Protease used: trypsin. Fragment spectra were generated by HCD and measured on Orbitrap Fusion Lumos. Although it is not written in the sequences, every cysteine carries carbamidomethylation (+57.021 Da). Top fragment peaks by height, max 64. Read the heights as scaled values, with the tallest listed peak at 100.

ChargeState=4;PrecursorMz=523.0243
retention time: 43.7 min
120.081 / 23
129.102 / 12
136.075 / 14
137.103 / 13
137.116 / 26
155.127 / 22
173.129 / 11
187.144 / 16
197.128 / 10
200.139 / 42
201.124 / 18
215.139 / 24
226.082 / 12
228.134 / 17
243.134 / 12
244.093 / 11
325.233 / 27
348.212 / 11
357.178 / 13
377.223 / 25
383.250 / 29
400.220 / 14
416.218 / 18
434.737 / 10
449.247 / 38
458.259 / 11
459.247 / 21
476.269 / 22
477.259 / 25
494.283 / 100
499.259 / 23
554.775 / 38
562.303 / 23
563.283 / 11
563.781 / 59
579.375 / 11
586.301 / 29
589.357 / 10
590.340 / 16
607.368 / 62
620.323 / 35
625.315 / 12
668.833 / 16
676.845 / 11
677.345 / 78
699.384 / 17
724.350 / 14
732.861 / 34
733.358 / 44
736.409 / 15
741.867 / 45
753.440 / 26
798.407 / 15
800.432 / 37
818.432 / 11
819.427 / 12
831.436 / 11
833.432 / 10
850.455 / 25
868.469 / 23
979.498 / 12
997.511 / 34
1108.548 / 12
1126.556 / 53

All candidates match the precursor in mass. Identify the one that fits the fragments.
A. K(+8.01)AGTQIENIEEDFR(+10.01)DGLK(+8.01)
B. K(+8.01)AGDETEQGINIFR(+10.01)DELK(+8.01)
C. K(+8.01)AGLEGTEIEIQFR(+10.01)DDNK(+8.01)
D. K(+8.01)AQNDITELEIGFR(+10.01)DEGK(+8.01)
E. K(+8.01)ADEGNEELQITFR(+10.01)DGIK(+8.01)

A, peptide K(+8.01)AGTQIENIEEDFR(+10.01)DGLK(+8.01). Looking at matched b and y ions, we get 19 for A, 1 for B, 1 for C, 1 for D and 6 for E.

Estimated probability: 99%
Assignments:
ion	m/z
y1	155.127
y3	325.233
y6	753.440
y6^2	377.223
y7	868.469
y7^2	434.737
y8	997.511
y8^2	499.259
y9	1126.556
y9^2	563.781
y10^2	620.323
y11^2	677.345
y12^2	741.867
y13^2	798.407
b5	494.283
b6	607.368
b7	736.409
b8	850.455
b12^2	668.833
y1-H2O	137.116
y8-H2O	979.498
y9-H2O	1108.548
y9-H2O^2	554.775
y12-H2O^2	732.861
b4-H2O	348.212
b5-H2O	476.269
b5-NH3	477.259
b6-H2O	589.357
b6-NH3	590.340
b8-NH3	833.432
b13-H2O^2	733.358
a6	579.375
internal-NI-CO	200.139
internal-IE-CO	215.139
internal-EN-H2O	226.082
internal-NI	228.134
internal-IE	243.134
internal-EN	244.093
internal-IEN	357.178
internal-GTQI	400.220
Imm-F	120.081